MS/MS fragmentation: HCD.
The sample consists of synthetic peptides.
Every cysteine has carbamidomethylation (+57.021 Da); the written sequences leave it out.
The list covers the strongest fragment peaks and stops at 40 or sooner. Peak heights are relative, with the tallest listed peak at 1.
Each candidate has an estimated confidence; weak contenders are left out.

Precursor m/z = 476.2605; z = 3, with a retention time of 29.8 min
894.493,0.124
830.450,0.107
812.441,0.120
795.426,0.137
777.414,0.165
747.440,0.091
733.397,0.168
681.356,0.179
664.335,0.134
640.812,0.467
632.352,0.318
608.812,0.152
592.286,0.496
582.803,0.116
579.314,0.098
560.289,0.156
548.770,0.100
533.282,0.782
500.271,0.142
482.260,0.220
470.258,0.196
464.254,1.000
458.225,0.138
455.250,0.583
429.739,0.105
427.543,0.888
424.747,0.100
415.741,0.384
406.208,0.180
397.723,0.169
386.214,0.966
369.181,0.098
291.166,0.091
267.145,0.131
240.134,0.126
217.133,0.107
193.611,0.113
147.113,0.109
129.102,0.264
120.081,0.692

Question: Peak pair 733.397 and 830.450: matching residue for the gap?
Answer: Subtraction gives 97.053, which matches the residue mass of proline (P) (97.053).

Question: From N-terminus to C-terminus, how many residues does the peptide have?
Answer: Residues: 12.

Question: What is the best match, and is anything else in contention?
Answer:
1. EKEIPPTVFPNR (prob. 99%)

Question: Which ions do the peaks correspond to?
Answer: {"immonium F": 120.081, "y3^2+": 193.611, "b2-H2O": 240.134, "y4^2+": 267.145, "y3": 386.214, "y8-H2O^2+": 455.250, "y8^2+": 464.254, "parent-H2O^3+": 470.258, "b4-H2O": 482.260, "b4": 500.271, "y4": 533.282, "b5-H2O": 579.314, "y5": 632.352, "y6": 733.397, "b7-H2O": 777.414, "b7": 795.426, "y7-H2O": 812.441, "y7": 830.450, "b8": 894.493}

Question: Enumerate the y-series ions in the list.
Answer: y3, y4, y5, y6, y7 and y8.

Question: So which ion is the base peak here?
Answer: The peak at m/z 464.254 is assigned to y8^2+, which represents the last 8 residues (PPTVFPNR), charge 2+.

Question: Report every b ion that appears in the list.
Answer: b4, b7 and b8.

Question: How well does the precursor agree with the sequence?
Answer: The mass error is -1.4 ppm, as the calculated m/z is 476.2611.